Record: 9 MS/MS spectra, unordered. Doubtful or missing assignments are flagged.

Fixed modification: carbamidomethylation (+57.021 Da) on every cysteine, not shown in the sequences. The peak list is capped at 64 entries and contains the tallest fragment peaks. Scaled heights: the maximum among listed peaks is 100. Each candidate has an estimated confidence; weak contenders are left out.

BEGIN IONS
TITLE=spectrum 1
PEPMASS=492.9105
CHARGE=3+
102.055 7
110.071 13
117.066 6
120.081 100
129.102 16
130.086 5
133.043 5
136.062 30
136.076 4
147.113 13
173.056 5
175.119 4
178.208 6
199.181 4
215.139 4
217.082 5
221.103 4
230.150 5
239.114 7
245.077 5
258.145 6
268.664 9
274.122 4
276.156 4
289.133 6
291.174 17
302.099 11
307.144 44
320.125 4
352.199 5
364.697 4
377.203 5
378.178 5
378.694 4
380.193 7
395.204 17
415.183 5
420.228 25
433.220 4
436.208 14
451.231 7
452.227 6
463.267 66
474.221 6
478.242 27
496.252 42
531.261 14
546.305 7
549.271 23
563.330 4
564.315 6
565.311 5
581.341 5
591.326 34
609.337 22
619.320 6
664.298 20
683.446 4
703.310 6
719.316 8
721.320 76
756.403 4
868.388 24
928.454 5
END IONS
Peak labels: a1 102.055 | Imm-H 110.071 | y1-18 129.102 | y1-17 130.086 | Imm-Y 136.076 | y1 147.113 | a2 230.150 | b2 258.145 | internal-HTI 352.199 | b6-18^2 364.697 | b3-17 378.178 | b3 395.204 | b4-18 478.242 | b4 496.252 | a5 581.341 | b5-18 591.326 | b5 609.337
Proposed peptide: EKHTIHIY(ph)N(deam)IK
Conf.: 90%
Modified residues: phosphorylation on Y8 and deamidation on N9
Elemental formula: C64H102N17O21P
Monoisotopic mass: 1475.7174 Da

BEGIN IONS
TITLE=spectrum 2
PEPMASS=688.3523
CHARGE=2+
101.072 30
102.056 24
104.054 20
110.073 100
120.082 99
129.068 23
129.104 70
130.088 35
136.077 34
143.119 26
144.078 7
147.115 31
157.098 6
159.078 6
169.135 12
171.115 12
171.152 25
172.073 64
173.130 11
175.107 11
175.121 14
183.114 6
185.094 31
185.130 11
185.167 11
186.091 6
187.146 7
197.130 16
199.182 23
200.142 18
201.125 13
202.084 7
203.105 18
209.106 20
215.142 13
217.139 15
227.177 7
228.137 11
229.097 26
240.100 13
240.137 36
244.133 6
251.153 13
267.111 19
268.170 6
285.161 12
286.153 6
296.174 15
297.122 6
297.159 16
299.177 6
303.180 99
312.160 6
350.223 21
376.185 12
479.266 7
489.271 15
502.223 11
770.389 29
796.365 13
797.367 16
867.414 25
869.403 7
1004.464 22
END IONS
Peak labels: no assignments
Proposed peptide: not identified

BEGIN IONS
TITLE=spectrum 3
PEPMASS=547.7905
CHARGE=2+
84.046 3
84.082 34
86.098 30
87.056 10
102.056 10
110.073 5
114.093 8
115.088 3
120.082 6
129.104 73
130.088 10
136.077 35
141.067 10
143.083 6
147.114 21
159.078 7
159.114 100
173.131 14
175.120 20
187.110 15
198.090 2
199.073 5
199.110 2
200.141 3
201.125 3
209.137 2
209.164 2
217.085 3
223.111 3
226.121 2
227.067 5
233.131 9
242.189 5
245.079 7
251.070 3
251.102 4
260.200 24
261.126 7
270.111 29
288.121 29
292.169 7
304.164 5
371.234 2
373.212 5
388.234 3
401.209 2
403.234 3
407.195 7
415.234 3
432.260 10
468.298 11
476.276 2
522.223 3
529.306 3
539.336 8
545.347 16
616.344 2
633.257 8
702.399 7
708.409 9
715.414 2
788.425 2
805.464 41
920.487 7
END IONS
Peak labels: Imm-E-18 84.046 | Imm-K-17 84.082 | Imm-L/I 86.098 | Imm-E 102.056 | y1-18 129.104 | y1-17 130.088 | Imm-Y 136.077 | b2-18 141.067 | y1 147.114 | b2 159.078 | y3-17 415.234 | y3 432.260 | y4 545.347 | y5 708.409
Proposed peptide: ASN(deam)LYLREK
Conf.: 80%
Other contenders: ASNLYLREK as its M+1 isotope (prob. 20%)
A deamidated peptide is hard to tell from a heavier isotope of the unmodified one.

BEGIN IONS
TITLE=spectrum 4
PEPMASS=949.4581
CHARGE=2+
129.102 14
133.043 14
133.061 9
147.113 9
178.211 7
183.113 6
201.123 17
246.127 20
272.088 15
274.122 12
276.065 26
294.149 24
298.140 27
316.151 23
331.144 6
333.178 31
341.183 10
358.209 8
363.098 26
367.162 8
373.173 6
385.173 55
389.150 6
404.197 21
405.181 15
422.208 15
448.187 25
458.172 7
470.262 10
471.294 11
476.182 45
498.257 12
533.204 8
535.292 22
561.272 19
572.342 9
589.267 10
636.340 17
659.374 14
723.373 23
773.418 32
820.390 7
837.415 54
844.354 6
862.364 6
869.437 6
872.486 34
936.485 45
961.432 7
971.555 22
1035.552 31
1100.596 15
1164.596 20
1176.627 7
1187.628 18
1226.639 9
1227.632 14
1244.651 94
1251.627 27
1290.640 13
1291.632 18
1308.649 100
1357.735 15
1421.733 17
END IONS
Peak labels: y1-18 129.102 | Imm-C(cam) 133.043 | y1 147.113 | b2-18 183.113 | b2 201.123 | internal-CI-28 246.127 | internal-CI 274.122 | internal-DC 276.065 | y2 294.149 | b3-18 298.140 | b3 316.151 | internal-CIG 331.144 | y3-64 358.209 | internal-SDC 363.098 | internal-GSEV 373.173 | internal-DCI 389.150 | y3-18 404.197 | y3-17 405.181 | y3 422.208 | a4 448.187 | b4-18 458.172 | y4-64 471.294 | b4 476.182 | y4 535.292 | a5 561.272 | y5-64 572.342 | b5 589.267 | y5 636.340 | y6-64 659.374 | y6 723.373 | y7-64 773.418 | y7-17 820.390 | y7 837.415 | b8-18 844.354 | b8 862.364 | y8-64 872.486 | y8 936.485 | b9 961.432 | y9-64 971.555 | y9 1035.552 | y10-64 1100.596 | y10 1164.596 | y11-64 1187.628 | y12-64 1244.651 | y11 1251.627 | y12-18 1290.640 | y12-17 1291.632 | y12 1308.649 | y13-64 1357.735 | y13 1421.733
Proposed peptide: LSDCIGSEVVNSTLQM(ox)K as its M+1 isotope
Conf.: 99%
Modified residues: oxidation on M16
Elemental formula: C77H133N21O30S2
Monoisotopic mass: 1895.8969 Da

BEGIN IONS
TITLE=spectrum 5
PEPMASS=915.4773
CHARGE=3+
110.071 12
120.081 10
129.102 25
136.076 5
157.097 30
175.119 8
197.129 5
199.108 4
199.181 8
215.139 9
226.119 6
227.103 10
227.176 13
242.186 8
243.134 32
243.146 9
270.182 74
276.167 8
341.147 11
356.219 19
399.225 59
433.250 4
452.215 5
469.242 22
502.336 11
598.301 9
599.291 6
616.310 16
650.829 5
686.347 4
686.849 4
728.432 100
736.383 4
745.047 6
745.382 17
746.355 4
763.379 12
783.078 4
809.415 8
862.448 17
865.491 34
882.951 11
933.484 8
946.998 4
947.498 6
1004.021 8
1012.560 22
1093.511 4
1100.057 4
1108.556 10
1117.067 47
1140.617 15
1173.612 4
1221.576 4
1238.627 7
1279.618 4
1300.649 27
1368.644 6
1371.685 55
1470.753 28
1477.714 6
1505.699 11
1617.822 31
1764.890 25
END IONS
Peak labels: Imm-H 110.071 | Imm-F 120.081 | y1 175.119 | internal-IT-18 197.129 | internal-PE-28 199.108 | internal-LI-28 199.181 | internal-IT 215.139 | internal-PE 227.103 | internal-LI 227.176 | internal-IE 243.134 | internal-NK 243.146 | y2 276.167 | internal-PEN 341.147 | internal-IEI 356.219 | y7^2 433.250 | internal-PENK 469.242 | y4 502.336 | internal-PENKF 616.310 | y10^2 650.829 | y11^2 686.347 | y11^2 isotope 686.849 | y6 728.432 | internal-PENKFF 763.379 | y13^2 809.415 | y7 865.491 | y14^2 882.951 | y15^2 946.998 | y15^2 isotope 947.498 | y16^2 1004.021 | y8 1012.560 | y18-17^2 1108.556 | y18^2 1117.067 | y9 1140.617 | y19^2 1173.612 | y10 1300.649 | y11 1371.685 | y12 1470.753 | y13 1617.822 | y14 1764.890
Proposed peptide: (ac)-LIEIPENKFFVACQFHPELITR as its M+1 isotope
Conf.: 90%
Modified residues: acetylation on the N-terminus
Elemental formula: C128H195N31O34S
Monoisotopic mass: 2742.4203 Da

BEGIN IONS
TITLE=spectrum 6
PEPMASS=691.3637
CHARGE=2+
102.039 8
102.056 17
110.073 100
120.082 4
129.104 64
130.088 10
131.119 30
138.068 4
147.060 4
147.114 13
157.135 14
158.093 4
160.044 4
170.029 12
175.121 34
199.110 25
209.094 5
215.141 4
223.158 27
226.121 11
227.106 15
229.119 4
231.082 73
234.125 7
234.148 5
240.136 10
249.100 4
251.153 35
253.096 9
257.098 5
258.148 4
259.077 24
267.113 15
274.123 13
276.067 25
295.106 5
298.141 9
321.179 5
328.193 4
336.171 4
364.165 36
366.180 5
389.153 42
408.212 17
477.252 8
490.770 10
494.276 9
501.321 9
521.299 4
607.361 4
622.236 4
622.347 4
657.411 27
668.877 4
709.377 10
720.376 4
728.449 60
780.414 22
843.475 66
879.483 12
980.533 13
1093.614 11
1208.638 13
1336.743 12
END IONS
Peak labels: no assignments
Proposed peptide: no confident match

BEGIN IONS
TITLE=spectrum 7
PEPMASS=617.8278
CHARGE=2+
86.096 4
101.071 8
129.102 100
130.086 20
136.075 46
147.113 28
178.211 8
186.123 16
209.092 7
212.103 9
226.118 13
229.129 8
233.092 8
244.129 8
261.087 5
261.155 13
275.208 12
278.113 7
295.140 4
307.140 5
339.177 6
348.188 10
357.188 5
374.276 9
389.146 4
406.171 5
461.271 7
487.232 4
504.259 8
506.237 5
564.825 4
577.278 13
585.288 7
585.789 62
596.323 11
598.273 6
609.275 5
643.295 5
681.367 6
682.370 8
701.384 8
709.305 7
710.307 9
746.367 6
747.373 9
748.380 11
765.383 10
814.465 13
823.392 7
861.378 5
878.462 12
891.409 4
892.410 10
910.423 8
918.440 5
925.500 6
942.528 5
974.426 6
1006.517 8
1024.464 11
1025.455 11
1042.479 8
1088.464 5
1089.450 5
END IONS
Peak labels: Imm-L/I 86.096 | Imm-Q 101.071 | y1-18 129.102 | y1-17 130.086 | y1 147.113 | y2 275.208 | y3 374.276 | y6-64 701.384 | y6-18 747.373 | y6-18 isotope 748.380 | y6 765.383 | y7-64 814.465 | y7 878.462 | y8-64 942.528 | y8 1006.517
Proposed peptide: (ac)-GKQIM(ox)EDVKK as its M+1 isotope
Conf.: 85%
Other contenders: (ac)-GKQ(deam)IM(ox)EDVKK (prob. 5%)
A deamidated peptide is hard to tell from a heavier isotope of the unmodified one.
Modified residues: acetylation on the N-terminus and oxidation on M5
Elemental formula: C52H92N14O18S
Monoisotopic mass: 1232.6435 Da

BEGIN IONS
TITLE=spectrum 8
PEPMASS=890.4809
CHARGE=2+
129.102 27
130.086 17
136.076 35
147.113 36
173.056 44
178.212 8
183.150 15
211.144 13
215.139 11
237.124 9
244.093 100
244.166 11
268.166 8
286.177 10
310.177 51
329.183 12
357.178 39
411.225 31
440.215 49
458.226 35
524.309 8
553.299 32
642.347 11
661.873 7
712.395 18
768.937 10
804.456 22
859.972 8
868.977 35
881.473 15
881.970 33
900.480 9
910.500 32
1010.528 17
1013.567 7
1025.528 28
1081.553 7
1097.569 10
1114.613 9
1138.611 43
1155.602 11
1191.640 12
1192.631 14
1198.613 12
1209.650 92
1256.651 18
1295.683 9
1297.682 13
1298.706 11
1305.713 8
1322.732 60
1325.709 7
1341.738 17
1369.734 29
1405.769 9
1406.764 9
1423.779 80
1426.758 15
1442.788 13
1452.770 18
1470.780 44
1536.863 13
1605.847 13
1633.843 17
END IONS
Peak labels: y1-18 129.102 | y1-17 130.086 | Imm-Y 136.076 | y1 147.113 | internal-LT 215.139 | internal-ALT-18 268.166 | internal-ALT 286.177 | y2 310.177 | y3 411.225 | y4 524.309 | y11^2 661.873 | y12^2 712.395 | y13^2 768.937 | y14^2 804.456 | prec-17^2 881.473 | prec-17^2 isotope 881.970 | y7 910.500 | y9 1138.611 | y10-18 1191.640 | y10-17 1192.631 | y10 1209.650 | y11-17 1305.713 | y11 1322.732 | y12-18 1405.769 | y12-17 1406.764 | y12 1423.779 | b13-17 1452.770 | y13 1536.863
Proposed peptide: (ac)-EALTLAIDRETLTYK as its M+1 isotope
Conf.: 99%
Modified residues: acetylation on the N-terminus
Elemental formula: C79H131N19O27
Monoisotopic mass: 1777.9462 Da

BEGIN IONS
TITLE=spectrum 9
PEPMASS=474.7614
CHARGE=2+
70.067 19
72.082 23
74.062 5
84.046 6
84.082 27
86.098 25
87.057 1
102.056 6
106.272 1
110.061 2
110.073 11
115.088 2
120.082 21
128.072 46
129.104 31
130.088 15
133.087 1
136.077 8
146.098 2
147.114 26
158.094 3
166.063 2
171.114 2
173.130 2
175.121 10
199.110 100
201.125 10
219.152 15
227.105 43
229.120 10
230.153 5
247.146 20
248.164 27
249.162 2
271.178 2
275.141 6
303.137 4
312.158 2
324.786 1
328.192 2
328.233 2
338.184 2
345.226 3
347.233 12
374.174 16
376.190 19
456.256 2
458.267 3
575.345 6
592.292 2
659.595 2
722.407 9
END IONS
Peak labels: no assignments
Proposed peptide: unassigned

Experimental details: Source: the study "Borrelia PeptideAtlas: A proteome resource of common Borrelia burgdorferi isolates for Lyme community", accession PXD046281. The biological source of the sample is Borreliella burgdorferi. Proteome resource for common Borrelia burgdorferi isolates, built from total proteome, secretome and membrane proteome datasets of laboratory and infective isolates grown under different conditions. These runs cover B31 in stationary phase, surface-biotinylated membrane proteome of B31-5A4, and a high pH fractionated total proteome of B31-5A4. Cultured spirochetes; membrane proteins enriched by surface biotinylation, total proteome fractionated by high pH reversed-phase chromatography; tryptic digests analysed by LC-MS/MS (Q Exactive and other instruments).